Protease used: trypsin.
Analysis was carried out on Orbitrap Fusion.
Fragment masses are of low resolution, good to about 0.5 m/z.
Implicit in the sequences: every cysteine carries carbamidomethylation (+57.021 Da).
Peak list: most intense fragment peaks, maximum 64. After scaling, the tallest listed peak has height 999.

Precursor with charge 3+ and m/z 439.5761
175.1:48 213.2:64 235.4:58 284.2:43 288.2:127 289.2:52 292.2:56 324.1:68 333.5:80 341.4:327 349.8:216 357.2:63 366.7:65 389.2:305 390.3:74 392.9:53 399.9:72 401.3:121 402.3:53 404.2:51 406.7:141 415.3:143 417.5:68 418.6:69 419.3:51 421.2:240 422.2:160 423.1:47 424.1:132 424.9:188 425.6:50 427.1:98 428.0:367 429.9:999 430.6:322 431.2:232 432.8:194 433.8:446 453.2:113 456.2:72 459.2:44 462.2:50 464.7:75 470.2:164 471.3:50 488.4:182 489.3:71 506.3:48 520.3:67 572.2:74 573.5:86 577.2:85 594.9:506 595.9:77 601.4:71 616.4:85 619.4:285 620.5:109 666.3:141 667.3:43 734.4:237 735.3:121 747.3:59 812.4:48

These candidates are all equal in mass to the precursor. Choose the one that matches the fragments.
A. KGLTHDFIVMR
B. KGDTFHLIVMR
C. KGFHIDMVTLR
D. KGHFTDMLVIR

C, peptide KGFHIDMVTLR.

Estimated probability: 0.99
Assignments: 175.1 y1 | 288.2 y2 | 292.2 b5²⁺ | 349.8 b6²⁺ | 389.2 y3 | 390.3 y3 isotope | 415.3 b7²⁺ or y7-H2O²⁺ | 433.8 parent-H2O³⁺ | 453.2 b4-NH3 | 464.7 b8²⁺ | 470.2 b4 | 488.4 y4 | 489.3 y4 isotope | 594.9 y10²⁺ | 601.4 y5-H2O | 619.4 y5 | 620.5 y5 isotope | 734.4 y6 | 735.3 y6 isotope | 812.4 b7-NH3